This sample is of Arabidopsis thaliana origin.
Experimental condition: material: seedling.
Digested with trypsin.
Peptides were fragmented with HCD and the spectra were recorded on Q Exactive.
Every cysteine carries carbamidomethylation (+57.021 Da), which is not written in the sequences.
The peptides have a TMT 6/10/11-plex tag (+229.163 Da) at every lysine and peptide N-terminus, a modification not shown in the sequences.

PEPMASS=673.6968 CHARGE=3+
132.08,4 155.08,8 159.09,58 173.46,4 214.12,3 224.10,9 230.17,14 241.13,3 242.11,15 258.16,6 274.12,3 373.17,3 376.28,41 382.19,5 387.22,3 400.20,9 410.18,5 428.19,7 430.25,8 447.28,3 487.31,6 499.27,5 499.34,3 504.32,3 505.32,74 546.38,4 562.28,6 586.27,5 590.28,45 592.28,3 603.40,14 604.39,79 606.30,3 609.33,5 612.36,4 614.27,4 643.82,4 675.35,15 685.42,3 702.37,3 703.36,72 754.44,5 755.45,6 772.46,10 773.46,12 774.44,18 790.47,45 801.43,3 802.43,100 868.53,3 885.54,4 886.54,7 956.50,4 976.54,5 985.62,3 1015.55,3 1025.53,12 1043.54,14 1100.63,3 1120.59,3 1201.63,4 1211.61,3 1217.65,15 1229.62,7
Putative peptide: AECLVPGSWWVEK, 0.99
Modified residues: only the fixed ones
Formula: C88[13C]8H145N19[15N]2O24S
Theoretical neutral mass: 2018.0701 Da
Intensity explained: 80%
Cleavages seen: 11 of 12
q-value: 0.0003
Peak labels: b5 802.43; y3 604.39; y2 505.32; b4 703.36; imm W 159.09; y4 790.47; b3 590.28; y1 376.28; int PGS 242.11; y8 1217.65; intact tag 230.17; b8 1043.54; b8-H2O 1025.53; y4-H2O 772.46; int PGS-H2O 224.10; b2 430.25; int PG 155.08; b9 1229.62; int PGSW 428.19; a3 562.28; y2-H2O 487.31; y5 976.54; y8++ 609.33; b7 956.50; int PGSWW 614.27; a9 1201.63; y7 1120.59; int SW 274.12; int WW 373.17; b9-H2O 1211.61; y4-NH3++ 387.22; a8 1015.55
Looks chimeric with: VLGWSIVDNEAGGLK, charge 3, m/z 672.72; its peaks: b3 499.34; y3 546.38; y4 603.40; b6 885.54